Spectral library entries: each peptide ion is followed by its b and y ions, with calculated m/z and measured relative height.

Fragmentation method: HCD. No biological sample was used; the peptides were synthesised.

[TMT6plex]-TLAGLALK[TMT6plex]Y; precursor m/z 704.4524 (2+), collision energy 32
331.2179 45 b1
444.3019 47 b2
515.3391 53 b3
539.3391 37 y2
572.3605 27 b4
613.9155 100 b8++
652.4232 37 y3
685.4446 46 b5
723.4603 51 y4
756.4817 47 b6
836.5443 13 y5
869.5658 35 b7
893.5658 72 y6
964.6029 63 y7
1077.6869 51 y8

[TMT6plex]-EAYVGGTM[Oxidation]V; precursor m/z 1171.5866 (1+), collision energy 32
265.1216 4 y2
359.2128 24 b1
430.2499 43 b2
480.2122 3 y5
579.2807 2 y6
593.3132 100 b3
692.3817 82 b4
749.4031 28 b5
806.4246 23 b6
907.4723 31 b7
1054.5077 4 b8

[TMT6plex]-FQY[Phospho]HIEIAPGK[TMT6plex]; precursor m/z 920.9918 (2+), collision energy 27
376.2757 18 y1
377.2386 10 b1
433.2972 4 y2
505.2972 8 b2
530.3500 100 y3
601.3871 45 y4
714.4711 19 y5
748.3268 9 b3
885.3857 11 b4
956.5978 7 y7
998.4698 20 b5
1093.6567 6 y8
1127.5125 19 b6
1240.5964 30 b7
1311.6337 47 b8
1465.7079 6 b10

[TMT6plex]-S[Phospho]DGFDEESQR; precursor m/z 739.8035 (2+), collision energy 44
175.1190 100 y1
303.1775 12 y2
390.2096 51 y3
397.1686 4 b1
512.1955 6 b2
519.2521 29 y4
569.2170 6 b3
648.2947 72 y5
716.2854 7 b4
763.3217 9 y6
831.3123 7 b5
910.3901 4 y7
967.4116 45 y8
1082.4385 5 y9